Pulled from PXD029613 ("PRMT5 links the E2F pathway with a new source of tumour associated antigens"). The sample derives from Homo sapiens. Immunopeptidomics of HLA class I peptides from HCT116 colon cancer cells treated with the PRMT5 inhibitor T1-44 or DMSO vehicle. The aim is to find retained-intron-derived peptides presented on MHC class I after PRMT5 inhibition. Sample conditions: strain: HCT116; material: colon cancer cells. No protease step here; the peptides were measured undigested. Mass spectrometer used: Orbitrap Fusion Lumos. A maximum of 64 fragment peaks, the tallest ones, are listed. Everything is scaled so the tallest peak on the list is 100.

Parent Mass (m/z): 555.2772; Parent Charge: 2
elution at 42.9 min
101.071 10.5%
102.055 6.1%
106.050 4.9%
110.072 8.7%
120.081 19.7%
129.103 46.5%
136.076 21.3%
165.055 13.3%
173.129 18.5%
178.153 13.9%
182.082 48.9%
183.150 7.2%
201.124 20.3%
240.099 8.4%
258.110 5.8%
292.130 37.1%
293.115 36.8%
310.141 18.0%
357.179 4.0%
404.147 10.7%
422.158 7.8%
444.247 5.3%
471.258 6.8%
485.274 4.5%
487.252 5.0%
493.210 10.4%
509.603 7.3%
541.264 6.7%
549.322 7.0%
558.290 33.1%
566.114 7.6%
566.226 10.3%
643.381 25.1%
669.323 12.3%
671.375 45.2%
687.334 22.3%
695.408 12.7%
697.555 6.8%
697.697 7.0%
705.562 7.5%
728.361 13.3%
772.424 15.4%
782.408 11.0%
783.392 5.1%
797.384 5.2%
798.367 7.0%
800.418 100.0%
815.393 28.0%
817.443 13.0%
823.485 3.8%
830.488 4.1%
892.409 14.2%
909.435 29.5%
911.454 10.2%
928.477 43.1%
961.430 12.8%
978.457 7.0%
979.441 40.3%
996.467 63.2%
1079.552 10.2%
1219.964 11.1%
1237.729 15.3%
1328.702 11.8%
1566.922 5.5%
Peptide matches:
- LSDKNIEQY (confidence 99%)
Calculated mass: 1108.5401 Da
Intensity explained: 65%
Cleavages seen: 7 of 8
Protein: UAP56-interacting factor (FYTTD1, Q96QD9)
Protein positions: 125-133
Ions assigned: 800.418 b(7) | 996.467 y(8) | 182.082 y(1) | 671.375 b(6) | 928.477 b(8) | 979.441 y(8)-NH3 | 292.130 y(2)-H2O | 293.115 y(2)-NH3 | 558.290 b(5) | 909.435 y(7) | 643.381 a(6) | 136.076 imm(Y) | 201.124 b(2) | 173.129 a(2) | 310.141 y(2) | 772.424 a(7) | 892.409 y(7)-NH3 | 782.408 b(7)-H2O | 101.071 imm(Q) | 911.454 b(8)-NH3 | 240.099 internal EQ-H2O | 422.158 y(3)-NH3 | 978.457 y(8)-H2O | 471.258 internal DKNI | 541.264 b(5)-NH3 | 102.055 imm(E) | 258.110 internal EQ | 444.247 b(4) | 783.392 b(7)-NH3 | 485.274 internal KNIE | 357.179 internal NIE